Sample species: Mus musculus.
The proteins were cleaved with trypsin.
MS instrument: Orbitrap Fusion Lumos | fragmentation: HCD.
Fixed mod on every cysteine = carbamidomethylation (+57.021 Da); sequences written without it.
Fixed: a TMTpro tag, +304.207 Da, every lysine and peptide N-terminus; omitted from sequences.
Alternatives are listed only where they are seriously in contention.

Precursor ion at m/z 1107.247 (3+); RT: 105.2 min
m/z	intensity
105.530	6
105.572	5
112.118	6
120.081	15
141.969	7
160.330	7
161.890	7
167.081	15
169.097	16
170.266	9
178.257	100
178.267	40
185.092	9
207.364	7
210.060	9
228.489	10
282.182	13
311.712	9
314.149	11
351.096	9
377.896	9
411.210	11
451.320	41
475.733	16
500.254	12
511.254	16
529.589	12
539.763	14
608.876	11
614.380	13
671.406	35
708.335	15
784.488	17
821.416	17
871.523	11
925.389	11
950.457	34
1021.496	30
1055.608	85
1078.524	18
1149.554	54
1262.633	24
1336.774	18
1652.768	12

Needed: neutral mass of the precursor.
The calculation (m/z − 1.00728) × 3 returns 3318.719 Da.

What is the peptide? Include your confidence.
1. NECLEAGALFQDPSFPALPSSLGYK (0.99)

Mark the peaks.
120.08 imm(F), 167.08 int PS-H2O, 169.10 int PA, 185.09 int PS, 282.18 int PAL, 451.32 y1, 500.25 int PSFPA, 614.38 y2, 671.41 y3, 708.34 b3, 784.49 y4, 821.42 b4, 871.52 y5, 950.46 b5, 1021.50 b6, 1055.61 y7, 1078.52 b7, 1149.55 b8, 1262.63 b9, 1336.77 y10

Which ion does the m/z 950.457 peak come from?
m/z 950.457 is due to b5, that is, the first 5 residues (NECLE), charge 1+.